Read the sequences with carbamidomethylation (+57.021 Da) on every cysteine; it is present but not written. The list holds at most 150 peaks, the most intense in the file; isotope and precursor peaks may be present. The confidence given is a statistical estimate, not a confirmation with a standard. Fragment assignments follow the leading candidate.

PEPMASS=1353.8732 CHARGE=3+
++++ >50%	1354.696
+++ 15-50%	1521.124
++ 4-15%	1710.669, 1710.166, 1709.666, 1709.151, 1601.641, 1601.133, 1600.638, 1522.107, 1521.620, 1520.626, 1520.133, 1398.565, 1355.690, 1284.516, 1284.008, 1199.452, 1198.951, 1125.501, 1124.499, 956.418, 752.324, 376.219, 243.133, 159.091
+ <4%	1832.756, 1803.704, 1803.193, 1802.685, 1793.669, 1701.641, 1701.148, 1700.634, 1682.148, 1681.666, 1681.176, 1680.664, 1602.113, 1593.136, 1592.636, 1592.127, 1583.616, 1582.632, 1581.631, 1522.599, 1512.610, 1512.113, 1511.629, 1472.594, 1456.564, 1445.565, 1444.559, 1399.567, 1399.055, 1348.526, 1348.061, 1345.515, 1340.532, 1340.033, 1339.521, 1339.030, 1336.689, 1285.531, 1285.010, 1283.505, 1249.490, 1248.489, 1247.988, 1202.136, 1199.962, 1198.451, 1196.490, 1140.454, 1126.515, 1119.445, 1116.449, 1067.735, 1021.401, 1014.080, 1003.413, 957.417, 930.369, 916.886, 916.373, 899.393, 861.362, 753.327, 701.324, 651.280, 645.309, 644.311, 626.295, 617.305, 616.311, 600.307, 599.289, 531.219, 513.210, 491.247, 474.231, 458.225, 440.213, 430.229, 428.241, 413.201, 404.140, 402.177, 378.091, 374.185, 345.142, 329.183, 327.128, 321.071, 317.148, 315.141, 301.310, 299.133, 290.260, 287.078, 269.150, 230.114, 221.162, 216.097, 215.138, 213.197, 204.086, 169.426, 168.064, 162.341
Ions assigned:
| m/z | ion |
|---|---|
| 376.219 | y3+ +TQK |
| 491.247 | y4+ +D |
| 651.280 | y5+ +C |
| 752.324 | y6+ +T |
| 899.393 | y7+ +F |
| 956.418 | y8+ +G |
| 1124.499 | y10+ +PA |
| 1284.516 | y11+ +C |
| 1444.559 | y12+ +C |
| 1581.631 | y13+ +H |
| 916.373 | y15++ +HI |
| 1198.451 | y19++ |
| 1247.988 | y20++ +V |
| 1283.505 | y21++ +A |
| 1520.133 | y25++ |
| 243.133 | b2+ +LQ(deam) |
| 458.225 | b5+ +SGA |
| 644.311 | b6+ +W |
| 701.324 | b7+ +G |
| 861.362 | b8+ +C |
| 1021.401 | b9+ +C |
| 1339.030 | y22-NH3++ |
| 1511.629 | y25-NH3++ |
| 440.213 | b5-H2O+ |
| 626.295 | b6-H2O+ |
| 1248.489 | b11-NH3+ |
| 1348.526 | b12-H2O+ |
| 215.138 | a2+ |
| 430.229 | a5+ |
| 616.311 | a6+ |
| 216.097 | int. SGA |
| 230.114 | int. TQ |
| 321.071 | int. CC |
| 327.128 | int. DTQ-H2O |
| 345.142 | int. DTQ |
| 378.091 | int. GCC |
| 402.177 | int. SGAW |
| 404.140 | int. WGC |
| 474.231 | int. PFTQ |
| 159.091 | imm W |
| 753.327 | y6+ 13C |
| 957.417 | y8+ 13C |
| 1125.501 | y10+ 13C |
| 1249.490 | b11-NH3+ 13C |
| 1284.008 | y21++ 13C |
| 1339.521 | y22-NH3++ 13C |
| 1340.033 | y22-NH3++ 13C2 |
| 1340.532 | y22-NH3++ 13C3 |
| 1445.565 | y12+ 13C |
| 1520.626 | y25++ 13C |
| 1521.124 | y25++ 13C2 |
| 1521.620 | y25++ 13C3 |
| 1582.632 | y13+ 13C |
Possible sequences:
- LQ(deam)SGAWGCCPFTQAVCCEDHIHCCPAGFTCDTQK: 95%
Formula: C167H247N49O56S7; Calculated monoisotopic mass: 4058.6031 Da; Precursor mass error: -1.3 ppm; Matched intensity: 40%; Backbone bonds with an ion: 20 of 33; Source protein: Progranulin (GRN, P28799); Protein positions: 299-332; Species: Homo sapiens; Observed mass: 4058.598 Da

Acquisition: Sample source (organism): Homo sapiens. Experimental condition: material: retinal pigment epithelium, organelle-enriched fraction; clinical group: early AMD (Minnesota Grading System stage 2). The protease here was trypsin. Instrument = Orbitrap Fusion Lumos.